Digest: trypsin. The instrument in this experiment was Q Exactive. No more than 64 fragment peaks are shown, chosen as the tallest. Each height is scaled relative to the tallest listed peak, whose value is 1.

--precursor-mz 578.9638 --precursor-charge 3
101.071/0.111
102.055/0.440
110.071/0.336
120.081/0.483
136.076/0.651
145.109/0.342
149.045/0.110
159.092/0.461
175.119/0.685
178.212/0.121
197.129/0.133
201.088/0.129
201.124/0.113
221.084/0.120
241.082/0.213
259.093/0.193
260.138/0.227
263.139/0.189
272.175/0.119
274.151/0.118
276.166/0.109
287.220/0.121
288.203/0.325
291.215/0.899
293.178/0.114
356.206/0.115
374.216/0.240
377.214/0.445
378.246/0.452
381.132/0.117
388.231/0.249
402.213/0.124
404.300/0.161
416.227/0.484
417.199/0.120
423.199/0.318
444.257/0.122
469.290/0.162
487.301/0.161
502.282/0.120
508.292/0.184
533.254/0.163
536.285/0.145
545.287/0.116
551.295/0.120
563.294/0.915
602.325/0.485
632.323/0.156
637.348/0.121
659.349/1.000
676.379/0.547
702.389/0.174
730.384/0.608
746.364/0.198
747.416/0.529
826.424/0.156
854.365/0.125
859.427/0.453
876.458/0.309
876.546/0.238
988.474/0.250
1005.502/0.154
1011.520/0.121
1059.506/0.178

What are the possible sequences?
(+144.10)-AASLDGAEEALWTTR
Match confidence: confident
Competing matches: none

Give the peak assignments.
- 102.055: imm E
- 145.109: tag ion
- 159.092: imm W
- 175.119: y1
- 201.088: AE internal
- 201.124: SL internal
- 241.082: EE-18 internal
- 259.093: EE internal
- 276.166: y2
- 356.206: b3-18
- 374.216: b3
- 377.214: y3
- 469.290: b4-18
- 487.301: b4
- 545.287: y4-18
- 563.294: y4
- 602.325: b5
- 659.349: b6
- 676.379: y5
- 702.389: a7
- 730.384: b7
- 747.416: y6
- 859.427: b8
- 876.458: y7
- 988.474: b9
- 1005.502: y8
- 1059.506: b10

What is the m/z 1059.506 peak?
That peak, m/z 1059.506, is b10: the first 10 residues (AASLDGAEEA), charge 1+.

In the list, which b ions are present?
b3, b4, b5, b6, b7, b8, b9 and b10.

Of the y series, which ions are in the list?
y1, y2, y3, y4, y5, y6, y7 and y8.